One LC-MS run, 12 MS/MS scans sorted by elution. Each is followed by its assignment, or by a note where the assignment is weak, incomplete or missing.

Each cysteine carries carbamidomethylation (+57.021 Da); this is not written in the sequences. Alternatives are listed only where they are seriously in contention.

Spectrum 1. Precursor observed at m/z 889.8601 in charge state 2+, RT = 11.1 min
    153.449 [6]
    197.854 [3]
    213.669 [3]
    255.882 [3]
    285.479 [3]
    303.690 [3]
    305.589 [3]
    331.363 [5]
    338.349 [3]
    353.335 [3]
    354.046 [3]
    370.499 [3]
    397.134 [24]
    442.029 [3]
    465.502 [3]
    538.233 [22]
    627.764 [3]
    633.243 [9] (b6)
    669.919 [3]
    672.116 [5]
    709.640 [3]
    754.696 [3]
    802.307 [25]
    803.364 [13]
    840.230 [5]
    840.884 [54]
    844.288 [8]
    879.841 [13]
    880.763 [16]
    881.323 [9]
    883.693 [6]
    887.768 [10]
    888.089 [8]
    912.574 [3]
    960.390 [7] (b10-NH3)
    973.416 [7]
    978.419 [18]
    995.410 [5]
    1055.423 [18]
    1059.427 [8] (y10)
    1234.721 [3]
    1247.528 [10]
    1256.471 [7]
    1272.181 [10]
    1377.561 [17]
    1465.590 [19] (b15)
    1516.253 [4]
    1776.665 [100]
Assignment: SNNSETSSVAQSGSES[Phospho]K 0.55; alternatively SNNSETSSVAQSGS[Phospho]ESK 0.15; alternatively SNNSETSSVAQS[Phospho]GSESK 0.15
Same sequence; the site is what is uncertain.

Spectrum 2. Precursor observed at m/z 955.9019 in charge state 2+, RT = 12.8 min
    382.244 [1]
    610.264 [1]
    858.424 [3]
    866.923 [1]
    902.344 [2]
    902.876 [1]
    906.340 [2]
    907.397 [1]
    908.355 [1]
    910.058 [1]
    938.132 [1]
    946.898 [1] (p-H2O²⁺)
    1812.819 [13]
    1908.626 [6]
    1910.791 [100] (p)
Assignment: RRS[Phospho]EVVESTTES[Phospho]QDK 0.10; alternatively RRS[Phospho]EVVES[Phospho]TTESQDK 0.10; alternatively RRSEVVES[Phospho]TTES[Phospho]QDK 0.05; alternatively RRS[Phospho]EVVESTT[Phospho]ESQDK 0.05
Same sequence; the site is what is uncertain.

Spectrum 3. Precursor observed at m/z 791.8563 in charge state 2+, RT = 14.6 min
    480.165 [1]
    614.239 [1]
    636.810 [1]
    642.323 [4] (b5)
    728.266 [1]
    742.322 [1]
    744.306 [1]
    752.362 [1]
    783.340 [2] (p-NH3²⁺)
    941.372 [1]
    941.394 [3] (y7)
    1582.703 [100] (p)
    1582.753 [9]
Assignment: RLQEDPNYS[Phospho]PQR 0.40; alternatively RLQEDPNY[Phospho]SPQR 0.20
Same sequence; the site is what is uncertain.

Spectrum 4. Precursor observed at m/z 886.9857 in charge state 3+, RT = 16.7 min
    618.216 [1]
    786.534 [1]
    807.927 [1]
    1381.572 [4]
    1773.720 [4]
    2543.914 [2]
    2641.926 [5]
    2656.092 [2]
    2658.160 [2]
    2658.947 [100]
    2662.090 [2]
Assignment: no peptide assigned

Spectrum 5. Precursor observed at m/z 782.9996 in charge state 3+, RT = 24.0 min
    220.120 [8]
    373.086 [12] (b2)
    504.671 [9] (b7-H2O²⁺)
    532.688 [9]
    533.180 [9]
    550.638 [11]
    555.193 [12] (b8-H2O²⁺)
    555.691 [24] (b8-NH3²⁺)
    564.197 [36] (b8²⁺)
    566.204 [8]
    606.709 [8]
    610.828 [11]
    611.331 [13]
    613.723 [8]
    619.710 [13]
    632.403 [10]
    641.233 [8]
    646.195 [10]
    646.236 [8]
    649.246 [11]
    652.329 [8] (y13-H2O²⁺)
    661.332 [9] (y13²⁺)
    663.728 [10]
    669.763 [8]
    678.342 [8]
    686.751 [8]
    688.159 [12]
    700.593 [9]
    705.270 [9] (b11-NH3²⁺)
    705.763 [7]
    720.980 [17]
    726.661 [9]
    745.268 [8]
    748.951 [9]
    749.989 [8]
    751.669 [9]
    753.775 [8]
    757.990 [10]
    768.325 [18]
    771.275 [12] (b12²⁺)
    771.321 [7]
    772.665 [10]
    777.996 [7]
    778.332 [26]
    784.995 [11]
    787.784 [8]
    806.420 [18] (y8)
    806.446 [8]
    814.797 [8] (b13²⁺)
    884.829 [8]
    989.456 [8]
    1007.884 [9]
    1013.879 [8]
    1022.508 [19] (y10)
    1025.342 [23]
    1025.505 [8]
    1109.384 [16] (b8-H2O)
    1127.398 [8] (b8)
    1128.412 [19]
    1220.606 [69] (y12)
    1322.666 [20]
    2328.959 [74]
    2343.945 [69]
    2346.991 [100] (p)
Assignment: EY[Phospho]IEHCNTPTTDSDSSIAVK 0.90

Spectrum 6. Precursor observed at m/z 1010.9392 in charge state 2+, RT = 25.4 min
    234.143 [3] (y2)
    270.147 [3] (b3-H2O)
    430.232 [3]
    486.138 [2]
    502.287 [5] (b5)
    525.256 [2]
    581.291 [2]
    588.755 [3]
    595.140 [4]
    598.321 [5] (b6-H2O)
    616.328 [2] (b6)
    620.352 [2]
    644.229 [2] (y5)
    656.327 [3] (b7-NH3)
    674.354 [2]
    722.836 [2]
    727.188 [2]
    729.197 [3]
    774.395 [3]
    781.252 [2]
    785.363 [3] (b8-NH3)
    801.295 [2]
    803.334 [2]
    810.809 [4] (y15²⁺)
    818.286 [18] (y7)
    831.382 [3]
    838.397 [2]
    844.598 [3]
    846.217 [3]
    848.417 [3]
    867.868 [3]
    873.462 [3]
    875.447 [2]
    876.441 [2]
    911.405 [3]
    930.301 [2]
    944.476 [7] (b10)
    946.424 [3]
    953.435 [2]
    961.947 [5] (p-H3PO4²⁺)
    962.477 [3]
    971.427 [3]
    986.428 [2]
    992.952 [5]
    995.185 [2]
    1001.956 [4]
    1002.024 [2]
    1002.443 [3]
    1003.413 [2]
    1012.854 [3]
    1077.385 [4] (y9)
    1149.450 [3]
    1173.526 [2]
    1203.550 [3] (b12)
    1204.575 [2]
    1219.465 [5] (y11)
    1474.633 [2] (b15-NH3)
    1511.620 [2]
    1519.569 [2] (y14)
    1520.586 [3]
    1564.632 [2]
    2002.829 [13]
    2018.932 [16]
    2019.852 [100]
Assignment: STVLTNGEAAMQSSNS[Phospho]ESK 0.65; alternatively STVLTNGEAAMQSSNSES[Phospho]K 0.15; alternatively STVLTNGEAAMQSS[Phospho]NSESK 0.05
Same sequence; the site is what is uncertain.

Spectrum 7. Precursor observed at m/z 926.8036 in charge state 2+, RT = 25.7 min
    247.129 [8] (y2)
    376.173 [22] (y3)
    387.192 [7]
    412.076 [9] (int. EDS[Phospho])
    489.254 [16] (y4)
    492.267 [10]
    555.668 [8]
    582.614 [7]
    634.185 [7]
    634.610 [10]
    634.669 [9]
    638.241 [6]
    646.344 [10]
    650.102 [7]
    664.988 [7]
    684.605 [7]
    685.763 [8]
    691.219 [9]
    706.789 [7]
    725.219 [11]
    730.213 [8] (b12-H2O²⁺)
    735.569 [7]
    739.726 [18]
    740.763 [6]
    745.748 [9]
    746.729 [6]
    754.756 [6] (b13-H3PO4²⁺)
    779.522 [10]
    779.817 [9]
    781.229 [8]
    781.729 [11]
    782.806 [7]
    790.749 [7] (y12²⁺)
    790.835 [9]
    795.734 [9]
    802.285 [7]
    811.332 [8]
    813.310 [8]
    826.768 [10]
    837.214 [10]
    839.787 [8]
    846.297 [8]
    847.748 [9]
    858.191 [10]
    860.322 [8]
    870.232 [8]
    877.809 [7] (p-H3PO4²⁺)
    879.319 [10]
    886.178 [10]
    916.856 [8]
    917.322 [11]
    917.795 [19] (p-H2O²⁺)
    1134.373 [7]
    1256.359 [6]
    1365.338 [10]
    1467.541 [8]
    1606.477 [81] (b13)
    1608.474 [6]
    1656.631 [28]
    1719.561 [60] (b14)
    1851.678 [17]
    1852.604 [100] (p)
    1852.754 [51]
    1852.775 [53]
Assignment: NSAT[Phospho]CHSEDS[Phospho]DLEID 0.30; alternatively NSAT[Phospho]CHS[Phospho]EDSDLEID 0.25; alternatively NSATCHS[Phospho]EDS[Phospho]DLEID 0.15; alternatively NS[Phospho]ATCHSEDS[Phospho]DLEID 0.10
Same sequence; the site is what is uncertain.

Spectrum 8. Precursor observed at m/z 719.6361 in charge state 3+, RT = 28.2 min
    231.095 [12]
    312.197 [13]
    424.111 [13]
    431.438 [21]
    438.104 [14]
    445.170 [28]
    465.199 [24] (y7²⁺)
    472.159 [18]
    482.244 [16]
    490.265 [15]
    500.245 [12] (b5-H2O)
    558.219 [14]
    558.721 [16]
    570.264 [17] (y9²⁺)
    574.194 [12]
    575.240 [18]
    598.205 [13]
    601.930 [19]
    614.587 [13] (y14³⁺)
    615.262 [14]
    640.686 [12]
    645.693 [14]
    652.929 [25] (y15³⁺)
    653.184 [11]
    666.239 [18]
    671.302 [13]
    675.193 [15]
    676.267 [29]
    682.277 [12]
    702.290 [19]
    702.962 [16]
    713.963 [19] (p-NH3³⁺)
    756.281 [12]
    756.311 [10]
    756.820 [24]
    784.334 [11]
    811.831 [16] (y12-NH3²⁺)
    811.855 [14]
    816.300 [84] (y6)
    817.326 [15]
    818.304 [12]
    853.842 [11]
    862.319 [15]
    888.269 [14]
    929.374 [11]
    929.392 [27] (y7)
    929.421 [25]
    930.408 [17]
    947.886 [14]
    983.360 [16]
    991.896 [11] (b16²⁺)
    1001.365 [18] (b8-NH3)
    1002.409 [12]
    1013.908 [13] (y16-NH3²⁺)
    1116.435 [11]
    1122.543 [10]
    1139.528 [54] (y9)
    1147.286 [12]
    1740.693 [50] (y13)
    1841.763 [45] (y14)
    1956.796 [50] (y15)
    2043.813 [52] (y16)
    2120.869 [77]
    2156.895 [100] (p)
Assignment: LSDTTEY[Phospho]QPILSSY[Phospho]SHR 0.65; alternatively LSDT[Phospho]TEYQPILSSY[Phospho]SHR 0.10; alternatively LS[Phospho]DTTEYQPILSSY[Phospho]SHR 0.10; alternatively LSDTT[Phospho]EYQPILSSY[Phospho]SHR 0.10
Same sequence; the site is what is uncertain.

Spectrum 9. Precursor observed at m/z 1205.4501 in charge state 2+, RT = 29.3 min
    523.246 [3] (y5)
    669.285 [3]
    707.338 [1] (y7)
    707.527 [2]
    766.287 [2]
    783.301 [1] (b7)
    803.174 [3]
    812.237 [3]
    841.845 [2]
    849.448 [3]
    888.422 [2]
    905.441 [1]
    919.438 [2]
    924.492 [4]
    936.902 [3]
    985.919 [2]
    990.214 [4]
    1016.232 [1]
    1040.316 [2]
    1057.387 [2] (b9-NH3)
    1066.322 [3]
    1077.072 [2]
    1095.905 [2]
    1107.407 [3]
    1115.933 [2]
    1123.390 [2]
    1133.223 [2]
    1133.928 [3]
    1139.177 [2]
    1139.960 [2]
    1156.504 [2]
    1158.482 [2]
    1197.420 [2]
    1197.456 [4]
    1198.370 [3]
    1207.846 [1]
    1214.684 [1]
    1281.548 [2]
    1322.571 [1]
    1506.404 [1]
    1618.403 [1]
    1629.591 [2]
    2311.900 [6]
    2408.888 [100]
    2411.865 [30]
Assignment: GSDYSWSYQT[Phospho]PPSS[Phospho]PSSSSSR 0.35; alternatively GSDYSWSYQT[Phospho]PPS[Phospho]SPSSSSSR 0.10
Same sequence; the site is what is uncertain.

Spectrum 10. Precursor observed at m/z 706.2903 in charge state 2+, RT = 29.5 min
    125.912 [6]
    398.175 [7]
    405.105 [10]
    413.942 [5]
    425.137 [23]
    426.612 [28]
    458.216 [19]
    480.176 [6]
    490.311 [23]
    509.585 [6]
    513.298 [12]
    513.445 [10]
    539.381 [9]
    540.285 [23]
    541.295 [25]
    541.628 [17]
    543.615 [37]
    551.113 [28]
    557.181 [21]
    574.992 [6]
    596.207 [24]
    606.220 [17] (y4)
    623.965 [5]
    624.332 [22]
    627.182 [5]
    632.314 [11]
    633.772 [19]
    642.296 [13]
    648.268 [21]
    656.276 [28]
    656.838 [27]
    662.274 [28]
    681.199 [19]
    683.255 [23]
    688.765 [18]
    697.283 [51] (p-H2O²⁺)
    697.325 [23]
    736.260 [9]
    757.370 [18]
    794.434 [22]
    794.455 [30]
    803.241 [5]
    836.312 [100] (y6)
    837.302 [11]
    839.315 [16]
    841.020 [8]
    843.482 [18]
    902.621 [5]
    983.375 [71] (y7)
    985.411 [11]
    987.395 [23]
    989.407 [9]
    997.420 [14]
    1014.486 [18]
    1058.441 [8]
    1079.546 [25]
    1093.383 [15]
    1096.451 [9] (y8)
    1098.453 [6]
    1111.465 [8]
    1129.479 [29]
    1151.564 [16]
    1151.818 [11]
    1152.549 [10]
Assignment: ADELFTEY[Phospho]ESK 0.90

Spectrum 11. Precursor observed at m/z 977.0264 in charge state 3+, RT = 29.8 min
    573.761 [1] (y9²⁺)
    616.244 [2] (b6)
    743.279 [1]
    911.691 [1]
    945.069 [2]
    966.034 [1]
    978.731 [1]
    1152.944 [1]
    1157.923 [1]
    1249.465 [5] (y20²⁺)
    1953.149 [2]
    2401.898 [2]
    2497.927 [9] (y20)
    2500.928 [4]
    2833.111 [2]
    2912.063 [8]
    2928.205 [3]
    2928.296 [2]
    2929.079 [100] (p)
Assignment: EGMNPSY[Phospho]DEYADSDEDQHDAYLER 0.25; alternatively EGMNPSYDEY[Phospho]ADSDEDQHDAYLER 0.25; alternatively EGMNPSYDEYADS[Phospho]DEDQHDAYLER 0.05
Same sequence; the site is what is uncertain.

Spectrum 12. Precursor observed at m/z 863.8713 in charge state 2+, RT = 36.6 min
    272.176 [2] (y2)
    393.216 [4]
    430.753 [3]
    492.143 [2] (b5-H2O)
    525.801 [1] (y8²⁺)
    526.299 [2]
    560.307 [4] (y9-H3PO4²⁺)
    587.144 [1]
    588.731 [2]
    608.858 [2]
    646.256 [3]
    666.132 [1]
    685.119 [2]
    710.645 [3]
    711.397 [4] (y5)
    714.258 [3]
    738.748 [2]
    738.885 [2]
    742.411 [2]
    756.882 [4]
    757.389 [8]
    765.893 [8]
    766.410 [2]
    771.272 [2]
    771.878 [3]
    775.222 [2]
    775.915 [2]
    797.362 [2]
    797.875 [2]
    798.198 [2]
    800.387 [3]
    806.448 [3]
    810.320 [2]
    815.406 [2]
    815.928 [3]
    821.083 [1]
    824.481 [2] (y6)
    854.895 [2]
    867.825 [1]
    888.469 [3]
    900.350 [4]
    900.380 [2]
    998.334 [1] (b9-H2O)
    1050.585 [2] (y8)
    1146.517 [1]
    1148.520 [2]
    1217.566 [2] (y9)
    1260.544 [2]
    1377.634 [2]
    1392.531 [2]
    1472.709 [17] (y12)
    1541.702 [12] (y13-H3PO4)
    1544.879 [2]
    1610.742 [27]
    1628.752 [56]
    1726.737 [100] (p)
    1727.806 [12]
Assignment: SS[Phospho]PASS[Phospho]PELPWRPR 0.65; alternatively S[Phospho]SPASS[Phospho]PELPWRPR 0.20
Same sequence; the site is what is uncertain.

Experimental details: Source organism: Homo sapiens. Experimental condition: strain: HEK293T; material: cell lysate; extract: TiO2 phosphopeptide enrichment. The digesting enzyme was trypsin.